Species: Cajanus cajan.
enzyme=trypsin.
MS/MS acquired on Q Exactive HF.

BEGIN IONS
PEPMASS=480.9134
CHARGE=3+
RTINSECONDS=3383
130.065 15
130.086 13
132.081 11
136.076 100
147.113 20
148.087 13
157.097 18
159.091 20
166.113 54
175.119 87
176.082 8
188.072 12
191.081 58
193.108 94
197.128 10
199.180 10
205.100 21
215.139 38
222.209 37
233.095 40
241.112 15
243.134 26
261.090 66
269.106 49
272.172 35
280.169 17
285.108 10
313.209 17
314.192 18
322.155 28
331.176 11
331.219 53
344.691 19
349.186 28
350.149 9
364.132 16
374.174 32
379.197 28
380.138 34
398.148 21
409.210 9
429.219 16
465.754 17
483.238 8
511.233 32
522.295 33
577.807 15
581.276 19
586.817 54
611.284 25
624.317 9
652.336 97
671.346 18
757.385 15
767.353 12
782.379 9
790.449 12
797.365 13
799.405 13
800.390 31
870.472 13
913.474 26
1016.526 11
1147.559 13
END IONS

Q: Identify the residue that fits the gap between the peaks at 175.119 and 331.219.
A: The step is 156.100; arginine (R) has residue mass 156.101 and matches it.

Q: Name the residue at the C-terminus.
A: Arginine [R].

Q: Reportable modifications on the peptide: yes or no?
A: No reportable modification.

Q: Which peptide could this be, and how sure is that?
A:
1) HMEIIEEIDRR: 99%

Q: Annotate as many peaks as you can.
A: 166.113 (y2^2+); 175.119 (y1); 215.139 (internal EI-CO); 233.095 (internal ME-CO); 241.112 (a2); 243.134 (internal EI); 261.090 (internal ME); 269.106 (b2); 280.169 (y4^2+); 313.209 (y2-H2O); 314.192 (y2-NH3); 331.219 (y2); 344.691 (y5^2+); 374.174 (internal MEI); 380.138 (b3-H2O); 398.148 (b3); 409.210 (y6^2+); 429.219 (y3-NH3); 465.754 (y7^2+); 483.238 (a4); 511.233 (b4); 522.295 (y8^2+); 577.807 (y9-H2O^2+); 586.817 (y9^2+); 624.317 (b5); 652.336 (y10^2+); 671.346 (y5-NH3); 799.405 (y6-H2O); 800.390 (y6-NH3); 913.474 (y7-NH3)

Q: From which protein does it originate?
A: Alpha-1,4 glucan phosphorylase (KK1_015613, A0A151SZD7), residues 402 to 412.

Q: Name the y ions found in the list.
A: y1, y2, y4, y5, y6, y7, y8, y9 and y10.